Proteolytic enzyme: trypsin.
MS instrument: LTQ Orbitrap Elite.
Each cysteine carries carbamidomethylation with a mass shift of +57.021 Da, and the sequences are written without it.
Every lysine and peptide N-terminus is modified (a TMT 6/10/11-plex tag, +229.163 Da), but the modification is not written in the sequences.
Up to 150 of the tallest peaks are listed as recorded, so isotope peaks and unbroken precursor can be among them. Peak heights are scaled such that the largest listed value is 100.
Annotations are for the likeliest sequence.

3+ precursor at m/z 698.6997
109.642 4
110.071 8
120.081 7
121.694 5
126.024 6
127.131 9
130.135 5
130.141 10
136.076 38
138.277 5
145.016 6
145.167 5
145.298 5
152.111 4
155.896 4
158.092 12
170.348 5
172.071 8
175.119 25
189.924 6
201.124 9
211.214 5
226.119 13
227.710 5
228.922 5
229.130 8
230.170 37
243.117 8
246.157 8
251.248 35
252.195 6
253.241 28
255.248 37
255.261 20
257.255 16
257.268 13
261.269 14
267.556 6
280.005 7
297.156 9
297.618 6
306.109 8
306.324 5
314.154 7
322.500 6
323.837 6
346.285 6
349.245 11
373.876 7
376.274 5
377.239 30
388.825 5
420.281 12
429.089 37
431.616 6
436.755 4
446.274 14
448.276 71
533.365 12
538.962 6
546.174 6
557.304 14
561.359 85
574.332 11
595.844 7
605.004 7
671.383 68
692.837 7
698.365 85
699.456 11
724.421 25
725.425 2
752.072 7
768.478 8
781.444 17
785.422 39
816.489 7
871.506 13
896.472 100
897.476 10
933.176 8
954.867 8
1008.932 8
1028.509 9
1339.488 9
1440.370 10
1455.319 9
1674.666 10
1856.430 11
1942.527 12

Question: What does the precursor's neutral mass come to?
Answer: 2093.077 Da, i.e. (m/z − 1.00728) × 3.

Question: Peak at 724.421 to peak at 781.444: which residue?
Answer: The spacing of 57.023 matches glycine (G), whose residue mass is 57.021.

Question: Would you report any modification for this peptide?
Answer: None.

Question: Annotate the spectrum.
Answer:
175.119 y1 +R
246.157 y2 +A
446.274 y4 +SL
574.332 y5 +Q
671.383 y6 +P
785.422 y7 +N
1028.509 y9 +NE
377.239 b1 +F
448.276 b2 +A
561.359 b3 +L
724.421 b4 +Y
781.444 b5 +G
896.472 b6 +D
158.092 y1-NH3
229.130 y2-NH3
557.304 y5-NH3
349.245 a1
420.281 a2
533.365 a3
172.071 int GN
201.124 int SL
226.119 int PQ
120.081 imm(F)
136.076 imm(Y)
230.170 intact tag
127.131 reporter ion
130.135 reporter ion
130.141 reporter ion
725.425 b4 13C
897.476 b6 13C

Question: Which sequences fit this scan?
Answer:
1) FALYGDLGNENPQSLAR - 0.99

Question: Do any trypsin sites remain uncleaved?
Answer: Count: 0.